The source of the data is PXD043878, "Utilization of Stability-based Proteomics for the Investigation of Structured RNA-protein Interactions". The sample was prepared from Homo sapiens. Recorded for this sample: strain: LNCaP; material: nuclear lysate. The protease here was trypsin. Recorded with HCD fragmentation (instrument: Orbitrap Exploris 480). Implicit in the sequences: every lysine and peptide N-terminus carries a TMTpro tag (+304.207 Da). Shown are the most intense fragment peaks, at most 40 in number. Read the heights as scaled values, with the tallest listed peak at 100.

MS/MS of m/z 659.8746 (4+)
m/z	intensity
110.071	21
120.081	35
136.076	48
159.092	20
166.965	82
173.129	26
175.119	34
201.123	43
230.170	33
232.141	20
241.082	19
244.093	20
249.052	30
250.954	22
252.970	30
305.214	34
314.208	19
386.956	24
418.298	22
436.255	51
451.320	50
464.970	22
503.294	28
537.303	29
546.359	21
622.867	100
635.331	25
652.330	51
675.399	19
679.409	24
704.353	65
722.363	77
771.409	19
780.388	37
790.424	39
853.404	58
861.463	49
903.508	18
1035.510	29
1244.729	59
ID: GN[Deamidated]GTSMISLIIPPKDQISR (0.85)
PTMs: deamidation on N2
Molecular formula: C103[13C]14H200N26[15N]4O35S
Calculated monoisotopic mass: 2635.4864 Da
Precursor mass error: -6.5 ppm
From protein: Eukaryotic peptide chain release factor subunit 1 (ETF1, P62495)
Residues the ladder does not order: G1-T4, I7-I10, P12-D15, Q16-S18
Explained peaks: y1 at 175.119; y4 at 503.294; y8 at 1244.729; y8 2+ at 622.867; y9 2+ at 679.409; b4 at 635.331; b5 at 722.363; b6 at 853.404; b5-H2O at 704.353; b8-H2O at 1035.510; internal ISL at 314.208; cleaved tag at 305.214